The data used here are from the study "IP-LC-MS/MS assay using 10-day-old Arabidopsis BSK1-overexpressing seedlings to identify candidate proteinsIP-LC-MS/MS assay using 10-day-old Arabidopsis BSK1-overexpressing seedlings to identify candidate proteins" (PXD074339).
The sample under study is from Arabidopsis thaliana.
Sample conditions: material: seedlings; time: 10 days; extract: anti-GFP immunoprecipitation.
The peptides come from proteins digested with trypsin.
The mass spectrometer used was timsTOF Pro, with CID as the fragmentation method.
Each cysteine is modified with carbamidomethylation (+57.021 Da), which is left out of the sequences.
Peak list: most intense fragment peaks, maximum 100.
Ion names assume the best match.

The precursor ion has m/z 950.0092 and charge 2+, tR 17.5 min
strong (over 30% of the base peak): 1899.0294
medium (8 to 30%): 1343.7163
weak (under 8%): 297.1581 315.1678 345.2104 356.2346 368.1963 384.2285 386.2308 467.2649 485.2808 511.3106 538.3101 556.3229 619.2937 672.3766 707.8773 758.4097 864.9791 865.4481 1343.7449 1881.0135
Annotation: {"619.2937": "y5", "538.3101": "y9^2", "1343.7163": "y13", "707.8773": "y14^2", "758.4097": "y15^2", "864.9791": "y17^2", "384.2285": "b4", "485.2808": "b5", "556.3229": "b6", "467.2649": "b5-H2O", "356.2346": "a4", "1899.0294": "prec"}
Top hit: AVNVTAPGGGSLKKENNSR (confidence 60%)